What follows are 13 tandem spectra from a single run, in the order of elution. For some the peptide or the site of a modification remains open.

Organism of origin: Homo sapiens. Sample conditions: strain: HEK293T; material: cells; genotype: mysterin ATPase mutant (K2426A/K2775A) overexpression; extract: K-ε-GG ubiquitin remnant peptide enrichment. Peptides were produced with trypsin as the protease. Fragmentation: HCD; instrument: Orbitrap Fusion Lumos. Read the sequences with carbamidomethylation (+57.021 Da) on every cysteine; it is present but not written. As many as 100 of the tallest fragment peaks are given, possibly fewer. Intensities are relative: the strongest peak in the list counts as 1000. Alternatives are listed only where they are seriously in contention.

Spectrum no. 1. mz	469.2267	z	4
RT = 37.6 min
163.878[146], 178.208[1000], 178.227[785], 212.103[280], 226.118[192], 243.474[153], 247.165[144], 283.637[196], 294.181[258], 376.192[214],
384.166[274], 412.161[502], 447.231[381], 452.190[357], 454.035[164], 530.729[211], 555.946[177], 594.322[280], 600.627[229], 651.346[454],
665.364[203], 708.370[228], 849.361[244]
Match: EYHPDKNPNAGDK[GG]FK
Estimated confidence: 45%
Other possibilities: EYHPDK[GG]NPNAGDKFK (prob. 40%)
From protein: DnaJ homolog subfamily A member 2 (DNAJA2, O60884)
Matched peaks, taking the likeliest candidate:
412.161: b3-H2O
651.346: y4
447.231: y7++
294.181: y2
708.370: y5

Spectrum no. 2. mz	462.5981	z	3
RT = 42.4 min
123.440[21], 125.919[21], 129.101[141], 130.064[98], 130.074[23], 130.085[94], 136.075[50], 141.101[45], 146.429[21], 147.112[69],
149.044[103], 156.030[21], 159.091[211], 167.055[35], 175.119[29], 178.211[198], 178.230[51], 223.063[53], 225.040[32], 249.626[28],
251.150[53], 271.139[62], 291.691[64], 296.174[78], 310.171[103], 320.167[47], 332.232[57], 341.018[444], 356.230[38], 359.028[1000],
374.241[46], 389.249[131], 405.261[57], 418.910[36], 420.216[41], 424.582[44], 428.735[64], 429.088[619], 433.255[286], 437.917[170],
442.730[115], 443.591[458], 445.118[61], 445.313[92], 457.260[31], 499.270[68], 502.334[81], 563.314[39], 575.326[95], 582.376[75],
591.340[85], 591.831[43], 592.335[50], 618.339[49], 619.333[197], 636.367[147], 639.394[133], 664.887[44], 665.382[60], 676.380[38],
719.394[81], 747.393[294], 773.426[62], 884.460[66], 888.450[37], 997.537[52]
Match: RYLWQHLK[GG]K
Estimated confidence: 99%
Other possibilities: none close
Monoisotopic mass: 1384.7728 Da | Precursor mass error: -0.2 ppm | From protein: E3 ubiquitin-protein ligase RNF213 (RNF213, Q63HN8)
Matched peaks:
747.393: b5
433.255: b3
159.091: Imm-W
619.333: b4
129.101: y1-H2O
639.394: y4
389.249: y2
442.730: b6++
310.171: b4++
130.085: y1-NH3
591.340: a4
719.394: a5
502.334: y3
147.112: y1
499.270: b7++
884.460: b6
405.261: a3
997.537: b7
136.075: Imm-Y
320.167: b2

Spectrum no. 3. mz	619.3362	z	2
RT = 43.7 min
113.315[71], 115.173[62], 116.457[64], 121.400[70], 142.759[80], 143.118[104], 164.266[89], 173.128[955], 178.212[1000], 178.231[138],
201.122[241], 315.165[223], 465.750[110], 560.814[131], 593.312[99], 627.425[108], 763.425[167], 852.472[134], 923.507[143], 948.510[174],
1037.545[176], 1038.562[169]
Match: VTNHPSNK[GG]VK
Estimated confidence: 40%
Other possibilities: VTNHPSNKVK[GG] (prob. 15%); none of these (prob. 45%)
Matched peaks, taking the likeliest candidate:
173.128: a2
201.122: b2
315.165: b3
1037.545: y8
923.507: y7

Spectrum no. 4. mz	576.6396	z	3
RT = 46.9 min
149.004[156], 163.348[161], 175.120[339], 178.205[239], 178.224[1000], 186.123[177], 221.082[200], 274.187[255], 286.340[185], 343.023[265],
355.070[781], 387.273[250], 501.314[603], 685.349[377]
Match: KNDLVDADNK[GG]NLVR
Estimated confidence: 90%
Other possibilities: none close
Monoisotopic mass: 1726.8962 Da | Precursor mass error: +0.4 ppm | From protein: Eukaryotic translation initiation factor 2D (EIF2D, P41214)
Matched peaks:
501.314: y4
685.349: b6
175.120: y1
274.187: y2
387.273: y3

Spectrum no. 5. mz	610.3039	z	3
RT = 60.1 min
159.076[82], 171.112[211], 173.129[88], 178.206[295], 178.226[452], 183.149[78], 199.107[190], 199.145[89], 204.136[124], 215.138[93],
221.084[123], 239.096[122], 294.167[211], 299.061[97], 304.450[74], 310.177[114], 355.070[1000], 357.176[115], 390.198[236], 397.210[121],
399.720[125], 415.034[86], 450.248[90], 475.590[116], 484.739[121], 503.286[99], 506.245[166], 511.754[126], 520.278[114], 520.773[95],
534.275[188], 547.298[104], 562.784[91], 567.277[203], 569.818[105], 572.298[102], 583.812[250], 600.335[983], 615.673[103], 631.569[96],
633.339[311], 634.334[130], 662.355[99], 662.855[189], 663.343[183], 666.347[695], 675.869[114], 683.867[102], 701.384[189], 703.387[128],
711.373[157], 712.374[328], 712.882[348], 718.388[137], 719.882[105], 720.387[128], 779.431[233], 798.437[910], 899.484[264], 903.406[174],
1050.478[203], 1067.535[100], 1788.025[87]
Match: ISK[GG]ESEDFIVEQYK
Estimated confidence: 90%
Other possibilities: none close
Monoisotopic mass: 1827.8891 Da | Precursor mass error: +0.4 ppm | From protein: DNA replication licensing factor MCM6 (MCM6, Q14566)
Matched peaks:
666.347: y5
779.431: y6
1050.478: b8
567.277: y4
903.406: b7
310.177: y2
173.129: a2

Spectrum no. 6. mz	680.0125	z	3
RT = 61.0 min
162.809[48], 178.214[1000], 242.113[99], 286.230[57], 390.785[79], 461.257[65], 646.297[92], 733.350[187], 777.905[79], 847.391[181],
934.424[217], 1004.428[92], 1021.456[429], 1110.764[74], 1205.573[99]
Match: ASTLAK[GG]FALSSNSQDEVR
Estimated confidence: 90%
Other possibilities: none close
Monoisotopic mass: 2037.0127 Da | Precursor mass error: +1.5 ppm | From protein: 3-hydroxy-3-methylglutaryl-coenzyme A reductase (HMGCR, P04035)
Matched peaks:
1021.456: y9
934.424: y8
733.350: y6
847.391: y7
242.113: b3-H2O
1205.573: y11
1004.428: y9-NH3

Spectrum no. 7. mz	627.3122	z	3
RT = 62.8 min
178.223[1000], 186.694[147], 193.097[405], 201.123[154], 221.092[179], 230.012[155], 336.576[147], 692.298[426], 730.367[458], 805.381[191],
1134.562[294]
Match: GYLSPDLSK[GG]ISSNCPK
Estimated confidence: 90%
Other possibilities: none close
Monoisotopic mass: 1878.9146 Da | Precursor mass error: +0.1 ppm | From protein: Serine/threonine-protein kinase A-Raf (ARAF, P10398)
Matched peaks:
730.367: y12++
692.298: y6
193.097: a2
1134.562: y9
805.381: y7
221.092: b2
201.123: LS internal

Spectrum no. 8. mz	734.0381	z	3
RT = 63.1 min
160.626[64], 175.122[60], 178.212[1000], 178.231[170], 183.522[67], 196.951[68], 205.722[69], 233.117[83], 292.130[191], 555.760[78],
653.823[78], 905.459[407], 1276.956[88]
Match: SGFVPNVVHSSEEVVK[GG]SER
Estimated confidence: 60%
Other possibilities: none of these (prob. 40%)
Matched peaks:
905.459: b16++
292.130: b3
175.122: y1

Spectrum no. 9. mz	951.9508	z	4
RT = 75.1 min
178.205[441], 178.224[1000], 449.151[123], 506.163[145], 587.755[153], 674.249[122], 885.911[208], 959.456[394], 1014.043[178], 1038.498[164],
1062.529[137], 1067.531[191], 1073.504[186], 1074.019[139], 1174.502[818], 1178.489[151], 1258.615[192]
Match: CSEEVSPM[Oxidation]QLIK[GG]QNIFGPSQKVPGGEQEDAESR
Estimated confidence: 60%
Other possibilities: none of these (prob. 40%)
Matched peaks:
1174.502: y11
959.456: y18++
885.911: y17++
1067.531: y28+++
587.755: y11++
506.163: b4
674.249: b6-H2O

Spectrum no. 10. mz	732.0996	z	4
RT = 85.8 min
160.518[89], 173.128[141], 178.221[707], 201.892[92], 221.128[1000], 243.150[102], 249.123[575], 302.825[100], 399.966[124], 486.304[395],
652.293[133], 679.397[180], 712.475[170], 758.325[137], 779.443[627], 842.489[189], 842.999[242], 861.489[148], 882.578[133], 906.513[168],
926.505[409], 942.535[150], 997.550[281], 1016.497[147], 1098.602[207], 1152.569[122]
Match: TFFPEYTHQLFGDDETAFGYK[GG]GLK
Estimated confidence: 85%
Other possibilities: none of these (prob. 15%)
Monoisotopic mass: 2924.3657 Da | Precursor mass error: +1.2 ppm | From protein: Histone acetyltransferase type B catalytic subunit (HAT1, O14929)
Matched peaks:
221.128: a2
779.443: y6
249.123: b2
926.505: y7
997.550: y8
1098.602: y9
1152.569: y19++

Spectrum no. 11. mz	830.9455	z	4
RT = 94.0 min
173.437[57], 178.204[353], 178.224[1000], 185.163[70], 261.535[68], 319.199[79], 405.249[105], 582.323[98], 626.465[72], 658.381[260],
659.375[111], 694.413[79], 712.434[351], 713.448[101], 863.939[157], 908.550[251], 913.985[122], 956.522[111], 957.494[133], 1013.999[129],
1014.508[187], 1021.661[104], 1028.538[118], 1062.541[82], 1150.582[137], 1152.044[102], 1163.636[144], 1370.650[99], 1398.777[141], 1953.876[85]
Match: LK[GG]SVGIPVLCLNSVDDVFSPSHAIPIETAK
Estimated confidence: 90%
Other possibilities: none close
Monoisotopic mass: 3319.7486 Da | Precursor mass error: +1.3 ppm | From protein: Phospholipase ABHD3 (ABHD3, Q8WU67)
Matched peaks:
712.434: b6
658.381: y6
908.550: b8
1014.508: y19++ isotope
863.939: y16++
1163.636: y11
1150.582: y21++
1013.999: y19++
405.249: b7++
582.323: y11++
694.413: b6-H2O
319.199: y3

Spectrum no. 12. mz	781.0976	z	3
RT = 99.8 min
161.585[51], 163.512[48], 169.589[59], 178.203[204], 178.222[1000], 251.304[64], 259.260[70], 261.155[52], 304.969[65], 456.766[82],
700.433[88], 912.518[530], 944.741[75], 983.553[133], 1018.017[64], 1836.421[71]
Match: QK[GG]LLLELDQYAPDVAELIR
Estimated confidence: 60%
Other possibilities: none of these (prob. 40%)
Matched peaks:
912.518: y8
983.553: y9
700.433: y6
456.766: y8++

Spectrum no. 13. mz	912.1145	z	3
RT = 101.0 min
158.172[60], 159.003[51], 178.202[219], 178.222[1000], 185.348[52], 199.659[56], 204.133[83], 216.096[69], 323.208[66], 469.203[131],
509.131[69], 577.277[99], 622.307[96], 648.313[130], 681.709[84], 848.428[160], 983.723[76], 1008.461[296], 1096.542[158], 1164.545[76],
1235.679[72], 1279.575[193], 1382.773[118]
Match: [Gln->pyro-Glu]-QATGGAAK[GG]VSQFLVDGVCTVANCVGK
Estimated confidence: 90%
Other possibilities: none close
Monoisotopic mass: 2733.3214 Da | Precursor mass error: +0.1 ppm | From protein: Spartin (SPART, Q8N0X7)
Matched peaks:
1008.461: y9
1279.575: y12
848.428: y8
1096.542: b11
469.203: b6
648.313: y6
577.277: y5
622.307: b12++
204.133: y2
1164.545: y11
216.096: SQ internal